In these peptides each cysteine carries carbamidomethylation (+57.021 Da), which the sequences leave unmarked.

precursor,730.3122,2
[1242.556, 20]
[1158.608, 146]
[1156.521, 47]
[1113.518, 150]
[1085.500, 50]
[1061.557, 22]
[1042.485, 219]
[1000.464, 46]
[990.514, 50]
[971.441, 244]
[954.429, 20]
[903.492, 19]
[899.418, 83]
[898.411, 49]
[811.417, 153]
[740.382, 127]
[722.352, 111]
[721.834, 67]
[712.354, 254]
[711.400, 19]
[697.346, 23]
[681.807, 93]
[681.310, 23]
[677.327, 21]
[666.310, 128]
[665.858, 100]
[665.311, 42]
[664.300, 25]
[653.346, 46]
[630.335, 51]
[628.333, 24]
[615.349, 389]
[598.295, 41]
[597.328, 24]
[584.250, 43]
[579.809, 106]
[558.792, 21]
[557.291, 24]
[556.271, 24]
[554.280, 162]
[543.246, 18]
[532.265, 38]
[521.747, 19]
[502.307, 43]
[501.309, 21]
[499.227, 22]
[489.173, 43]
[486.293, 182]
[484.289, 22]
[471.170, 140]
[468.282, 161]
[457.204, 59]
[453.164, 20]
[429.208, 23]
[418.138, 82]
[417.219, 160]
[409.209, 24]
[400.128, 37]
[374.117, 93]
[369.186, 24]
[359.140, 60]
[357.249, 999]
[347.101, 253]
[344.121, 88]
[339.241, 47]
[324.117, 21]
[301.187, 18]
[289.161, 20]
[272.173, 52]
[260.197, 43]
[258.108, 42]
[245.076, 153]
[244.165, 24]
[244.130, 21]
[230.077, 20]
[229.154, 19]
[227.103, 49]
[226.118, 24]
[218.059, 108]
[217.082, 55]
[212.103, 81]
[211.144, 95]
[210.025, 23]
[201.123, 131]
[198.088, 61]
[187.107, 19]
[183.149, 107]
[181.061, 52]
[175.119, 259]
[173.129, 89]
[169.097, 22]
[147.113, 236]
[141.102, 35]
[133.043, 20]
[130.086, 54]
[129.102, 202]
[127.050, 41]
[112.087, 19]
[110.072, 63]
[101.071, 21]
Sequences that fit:
1) CGEAACASVHGANR, probability 0.99
Molecular formula: C55H90N22O21S2
Precursor error: +0.4 ppm
Explained intensity: 29%
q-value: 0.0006
Protein match: Succinate dehydrogenase [ubiquinone] flavoprotein subunit, mitochondrial (Sdha, Q8K2B3)
Protein positions: 438-451
Precursor neutral mass: 1458.610 Da
Termini: one end was not made by the enzyme
What each peak is:
175.119	y1
289.161	y2
417.219	y4
554.280	y5
653.346	y6
740.382	y7
811.417	y8
971.441	y9
1042.485	y10
521.747	y10(2+)
1113.518	y11
1242.556	y12
218.059	b2
347.101	b3
418.138	b4
489.173	b5
954.429	y9-NH3
400.128	b4-H2O
471.170	b5-H2O
133.043	a1
258.108	internal GEA
110.072	imm(H)
112.087	imm(R-NH3)

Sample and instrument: Material from Mus musculus was analysed. Recorded for this sample: genotype: wild type. Digested with trypsin. Peptides were fragmented with HCD and the spectra were recorded on Q Exactive Plus.